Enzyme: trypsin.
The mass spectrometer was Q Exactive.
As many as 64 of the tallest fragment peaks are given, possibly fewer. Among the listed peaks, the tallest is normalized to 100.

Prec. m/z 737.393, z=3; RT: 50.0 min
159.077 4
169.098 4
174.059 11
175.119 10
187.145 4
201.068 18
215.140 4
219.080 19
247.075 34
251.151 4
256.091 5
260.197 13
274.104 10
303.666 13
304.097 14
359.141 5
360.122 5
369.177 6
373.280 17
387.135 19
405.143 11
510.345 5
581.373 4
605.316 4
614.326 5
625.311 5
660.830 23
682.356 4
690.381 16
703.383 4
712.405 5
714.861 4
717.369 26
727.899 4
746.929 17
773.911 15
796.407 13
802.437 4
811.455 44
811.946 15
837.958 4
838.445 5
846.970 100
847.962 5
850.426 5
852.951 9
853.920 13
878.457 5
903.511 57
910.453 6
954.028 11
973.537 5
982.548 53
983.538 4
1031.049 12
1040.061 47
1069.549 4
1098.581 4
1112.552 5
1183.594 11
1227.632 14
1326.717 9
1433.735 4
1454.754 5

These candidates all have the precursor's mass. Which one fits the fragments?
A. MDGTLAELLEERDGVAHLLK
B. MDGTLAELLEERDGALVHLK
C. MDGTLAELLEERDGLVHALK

A, sequence MDGTLAELLEERDGVAHLLK. Matches (b and y ions) = 16 for A, 12 for B and 12 for C.

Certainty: 0.99
Fragment annotation:
| m/z | ion |
|---|---|
| 159.077 | int(GT) |
| 187.145 | y3²⁺ |
| 215.140 | int(TL) |
| 219.080 | a2 |
| 247.075 | b2 |
| 251.151 | int(HL) |
| 256.091 | int(DGT-H2O) |
| 260.197 | y2 |
| 274.104 | int(DGT) |
| 304.097 | b3 |
| 373.280 | y3 |
| 387.135 | b4-H2O |
| 405.143 | b4 |
| 510.345 | y4 |
| 581.373 | y5 |
| 690.381 | y12²⁺ |
| 746.929 | y13²⁺ |
| 802.437 | y14-H2O²⁺ |
| 811.455 | y14²⁺ |
| 837.958 | y15-H2O²⁺ |
| 838.445 | y15-NH3²⁺ |
| 846.970 | y15²⁺ |
| 903.511 | y16²⁺ |
| 910.453 | b17-H2O²⁺ |
| 954.028 | y17²⁺ |
| 973.537 | y18-H2O²⁺ |
| 982.548 | y18²⁺ |
| 1031.049 | y19-H2O²⁺ |
| 1040.061 | y19²⁺ |